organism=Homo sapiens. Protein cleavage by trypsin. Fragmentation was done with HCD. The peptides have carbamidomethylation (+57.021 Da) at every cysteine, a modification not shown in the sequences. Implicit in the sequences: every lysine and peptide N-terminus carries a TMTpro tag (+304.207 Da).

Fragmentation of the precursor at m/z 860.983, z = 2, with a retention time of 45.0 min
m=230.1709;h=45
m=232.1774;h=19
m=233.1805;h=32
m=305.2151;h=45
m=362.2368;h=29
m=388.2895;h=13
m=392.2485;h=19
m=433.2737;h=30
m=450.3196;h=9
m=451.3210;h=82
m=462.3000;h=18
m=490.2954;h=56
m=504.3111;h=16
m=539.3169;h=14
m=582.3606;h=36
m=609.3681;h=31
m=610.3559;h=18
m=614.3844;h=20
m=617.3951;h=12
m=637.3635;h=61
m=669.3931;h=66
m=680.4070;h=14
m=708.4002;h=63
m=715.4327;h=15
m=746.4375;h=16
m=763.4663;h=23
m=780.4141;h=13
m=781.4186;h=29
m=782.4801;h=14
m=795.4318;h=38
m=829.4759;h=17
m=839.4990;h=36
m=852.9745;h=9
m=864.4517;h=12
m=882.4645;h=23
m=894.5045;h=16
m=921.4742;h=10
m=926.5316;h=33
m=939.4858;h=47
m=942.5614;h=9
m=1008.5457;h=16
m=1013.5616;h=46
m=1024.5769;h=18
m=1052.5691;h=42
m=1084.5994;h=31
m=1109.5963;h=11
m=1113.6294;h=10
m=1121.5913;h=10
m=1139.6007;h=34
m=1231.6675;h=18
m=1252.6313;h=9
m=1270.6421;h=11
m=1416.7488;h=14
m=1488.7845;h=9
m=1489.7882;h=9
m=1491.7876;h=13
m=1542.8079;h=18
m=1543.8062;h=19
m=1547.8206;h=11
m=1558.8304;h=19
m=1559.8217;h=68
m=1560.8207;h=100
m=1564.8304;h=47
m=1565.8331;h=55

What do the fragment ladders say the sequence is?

The neutral mass is 1719.951 Da for the 2+ precursor at m/z 860.983.

y ions: C-terminus first, starting mass water plus a proton (19.018):
y1 451.3210: +432.3032 = K(+304.21)
y2 582.3606: +131.0396 = M
y3 669.3931: +87.0325 = S
y4 782.4801: +113.0870 = L/I
y5 839.4990: +57.0189 = G
y6 926.5316: +87.0326 = S
y7 1013.5616: +87.0300 = S
y8 1084.5994: +71.0378 = A
y9 1231.6675: +147.0681 = F
From the last y ion to the intact peptide (MH+): 489.29 = maybe A + N, or G + Q, after taking off the terminal +304.21; order not shown

The b series is read from the N-terminus and starts from a proton (1.007):
b1 362.2368: +361.2295 = G with the terminal +304.21
b2 490.2954: +128.0586 = Q
b3 637.3635: +147.0681 = F
b4 708.4002: +71.0367 = A
b5 795.4318: +87.0316 = S
b6 882.4645: +87.0327 = S
b7 939.4858: +57.0213 = G
b8 1052.5691: +113.0833 = L/I
b9 1139.6007: +87.0316 = S
b10 1270.6421: +131.0414 = M
Last b ion to whole peptide (MH+, less water): 432.31 = K(+304.21)

Matched to GQFASSGLSMK, 1719.947 Da calc. These steps cannot tell L from I.

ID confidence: 99%
Interpreted peaks: 451.32 y1; 669.39 y3; 708.40 b4; 637.36 b3; 490.30 b2; 939.49 b7; 1013.56 y7; 305.22 whole tag; 1052.57 b8; 795.43 b5; 582.36 y2; 839.50 y5; 1139.60 b9; 926.53 y6; 1084.60 y8; 609.37 a3; 362.24 b1; 882.46 b6; 1231.67 y9; 462.30 a2; 1024.58 a8; 680.41 a4; 782.48 y4; 864.45 b6-H2O; 1270.64 b10; 1121.59 b9-H2O; 921.47 b7-H2O; 1252.63 b10-H2O